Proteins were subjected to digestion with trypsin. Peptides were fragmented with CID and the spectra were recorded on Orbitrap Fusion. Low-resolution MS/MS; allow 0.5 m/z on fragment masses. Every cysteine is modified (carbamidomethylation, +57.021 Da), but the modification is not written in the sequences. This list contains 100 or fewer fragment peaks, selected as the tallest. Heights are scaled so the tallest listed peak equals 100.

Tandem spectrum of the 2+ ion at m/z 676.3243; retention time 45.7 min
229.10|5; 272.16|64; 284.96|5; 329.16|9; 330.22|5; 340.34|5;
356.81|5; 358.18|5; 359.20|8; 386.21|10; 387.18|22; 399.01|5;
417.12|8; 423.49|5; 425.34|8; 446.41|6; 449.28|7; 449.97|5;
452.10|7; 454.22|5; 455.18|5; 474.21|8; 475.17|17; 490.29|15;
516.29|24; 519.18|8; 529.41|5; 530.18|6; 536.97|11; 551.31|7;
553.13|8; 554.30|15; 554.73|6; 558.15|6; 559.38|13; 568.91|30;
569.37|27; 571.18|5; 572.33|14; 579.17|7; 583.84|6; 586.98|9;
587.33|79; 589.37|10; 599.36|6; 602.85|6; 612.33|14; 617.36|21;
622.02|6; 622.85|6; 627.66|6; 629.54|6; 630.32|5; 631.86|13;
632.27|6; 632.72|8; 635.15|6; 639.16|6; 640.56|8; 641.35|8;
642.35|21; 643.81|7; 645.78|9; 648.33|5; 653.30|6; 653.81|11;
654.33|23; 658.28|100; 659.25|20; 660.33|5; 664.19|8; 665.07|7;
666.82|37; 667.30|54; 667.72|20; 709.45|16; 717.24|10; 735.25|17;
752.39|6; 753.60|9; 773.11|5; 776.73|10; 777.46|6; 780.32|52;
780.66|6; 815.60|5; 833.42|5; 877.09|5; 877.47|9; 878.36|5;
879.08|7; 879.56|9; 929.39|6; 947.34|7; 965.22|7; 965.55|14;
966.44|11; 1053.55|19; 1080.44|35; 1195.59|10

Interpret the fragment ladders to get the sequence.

With m/z 676.3243 and charge 2+, the precursor has a neutral mass of 1350.634 Da.

y fragments, read from the C-terminus, starting with one water and one proton (19.018):
y2 272.16: +253.14 = a gap that fits P + R (order open)
y3 387.18: +115.02 = D
y4 516.29: +129.11 = E
y5 617.36: +101.07 = T
y6 780.32: +162.96 = Y
y7 879.56: +99.24 = V
y8 966.44: +86.88 = S
y9 1053.55: +87.11 = S
y11 1195.59: +142.04 = possibly A + A
Delta mass, final y ion to intact peptide (MH+): 156.05 = a gap that fits R, or G + V (order open)

b ions: N-terminus first, starting mass one proton (1.007):
b(n) 386.21: +385.20 = a gap, left open
b(n) 572.33: +186.12 = a gap that fits W, or A + D, or E + G, or S + V (order open)
b(n) 735.25: +162.92 = Y
b(n) 965.55: +230.30 = a gap that fits D + D, or E + T, or M + V (order open)
b(n) 1080.44: +114.89 = D
Step from the last b ion to MH+ less water: 253.19 = a gap that fits P + R (order open)

These steps get as far as (156.05 Da)(142.04 Da)SSVYTED(253.14 Da), leaving the gaps open.

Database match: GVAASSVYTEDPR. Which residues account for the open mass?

The gap of 156.05 is GV, calculated 156.090.
The gap of 142.04 is AA, calculated 142.074.
The gap of 253.14 is PR, calculated 253.154.
Whole peptide: calculated 1350.642 Da, measured 1350.634.

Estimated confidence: 0.99
Annotation:
y2 272.16
a5 358.18
b5 386.21
y3 387.18
b6-18 455.18
y4 516.29
b7-18 554.30
b7 572.33
y5-18 599.36
y5 617.36
prec-18(2+) 667.30
b8 735.25
y6 780.32
y7 879.56
b10 965.55
y8 966.44
y9 1053.55
b11 1080.44
y11 1195.59